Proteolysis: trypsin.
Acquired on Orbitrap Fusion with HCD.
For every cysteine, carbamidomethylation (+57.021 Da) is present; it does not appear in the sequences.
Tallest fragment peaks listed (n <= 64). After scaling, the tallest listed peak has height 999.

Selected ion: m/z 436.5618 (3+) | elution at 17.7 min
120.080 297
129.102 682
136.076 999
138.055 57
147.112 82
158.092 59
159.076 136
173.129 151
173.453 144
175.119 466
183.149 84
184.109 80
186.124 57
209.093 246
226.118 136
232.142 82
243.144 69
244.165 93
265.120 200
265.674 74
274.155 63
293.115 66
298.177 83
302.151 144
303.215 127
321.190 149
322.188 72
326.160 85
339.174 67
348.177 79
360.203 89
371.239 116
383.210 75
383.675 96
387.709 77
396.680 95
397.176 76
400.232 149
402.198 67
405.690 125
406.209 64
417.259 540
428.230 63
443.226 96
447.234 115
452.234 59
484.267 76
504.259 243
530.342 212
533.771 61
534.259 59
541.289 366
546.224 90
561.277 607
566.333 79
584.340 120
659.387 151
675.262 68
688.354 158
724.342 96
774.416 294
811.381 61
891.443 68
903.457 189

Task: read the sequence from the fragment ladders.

Precursor m/z 436.5618, charge 3+, neutral mass 1306.664 Da.

Reading from the C-terminal end, the y series starts at water plus a proton (19.018):
y1 175.119: +156.101 = R
y2 232.142: +57.023 = G
y3 360.203: +128.061 = Q
y4 447.234: +87.031 = S
y5 504.259: +57.025 = G
y6 561.277: +57.018 = G
y7 724.342: +163.065 = Y
y8 811.381: +87.039 = S
Gap from the last y ion to MH+: 496.29 = residues not identified by this step

Here is the b series, read from the N-terminus and starting from a proton (1.007):
b2 159.076: +158.069 = a gap that fits A + S, or G + T (order open)
b 584.340: +425.264 = residues not identified by this step

Between the cleavages of b 159.076 and y 811.381, by the precursor mass: 338.22 = residues not identified by this step

Partial sequence: [gap 158.069][gap 338.22]SYGGSQGR.

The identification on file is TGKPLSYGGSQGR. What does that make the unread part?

158.069 = TG (calculated 158.069)
338.22 = KPL (calculated 338.232)
Total: 1306.663 Da calculated, 1306.664 Da from the precursor.

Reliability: 0.99
Annotated peaks: 175.119 -> y1+, 232.142 -> y2+, 360.203 -> y3+, 447.234 -> y4+, 504.259 -> y5+, 561.277 -> y6+, 724.342 -> y7+, 811.381 -> y8+, 159.076 -> b2+, 584.340 -> b6+, 158.092 -> y1-NH3+, 397.176 -> y8-H2O++, 566.333 -> b6-H2O+, 298.177 -> int PLS, 136.076 -> immonium Y